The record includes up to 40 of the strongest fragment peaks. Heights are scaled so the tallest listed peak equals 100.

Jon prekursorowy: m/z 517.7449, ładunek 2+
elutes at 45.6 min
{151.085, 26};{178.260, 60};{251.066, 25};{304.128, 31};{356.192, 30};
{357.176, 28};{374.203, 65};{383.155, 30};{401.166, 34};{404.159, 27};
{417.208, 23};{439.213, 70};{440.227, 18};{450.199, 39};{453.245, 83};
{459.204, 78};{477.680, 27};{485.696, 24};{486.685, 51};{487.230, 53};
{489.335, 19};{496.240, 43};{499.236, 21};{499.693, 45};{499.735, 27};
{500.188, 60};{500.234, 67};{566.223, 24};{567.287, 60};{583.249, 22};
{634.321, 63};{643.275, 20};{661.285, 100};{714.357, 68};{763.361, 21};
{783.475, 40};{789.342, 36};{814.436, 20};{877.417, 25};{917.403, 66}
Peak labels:
y3 +QQV	374.20
y5 +LM[+15.9949]	634.32
y6 +E	763.36
b4	401.17
b6 +LM[+15.9949]	661.29
b7 +Q	789.34
b8 +Q	917.40
y3-NH3	357.18
b4-H2O	383.16
b5-H2O	496.24
b6-H2O	643.28
internal-M[+15.9949]QQ	404.16
Possible sequences: {"EAAELM[+15.9949]QQV": "99%"}
PTMs: oxidation on M6
Chemical formula: C42H71N11O17S
Calculated mass: 1033.4750 Da
Precursor mass error: +0.2 ppm
Taxon: Homo sapiens
Measured neutral mass: 1033.475 Da
Order not shown by the fragments: E1-A3, L5-M6
Looks chimeric with: GTYFNPHTV (2+, m/z 518.25): y3 356.19, y4 453.25, y5 567.29, b5 583.25, y6 714.36, y7 877.42

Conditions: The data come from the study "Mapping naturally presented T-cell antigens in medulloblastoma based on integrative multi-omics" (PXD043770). The biological source of the sample is Homo sapiens. Experimental condition: material: brain tumor tissue; clinical group: medulloblastoma; extract: HLA class I immunoprecipitation (W6/32). No protease digestion was performed before the peptides were measured. Which instrument and fragmentation? Orbitrap Fusion Lumos and CID.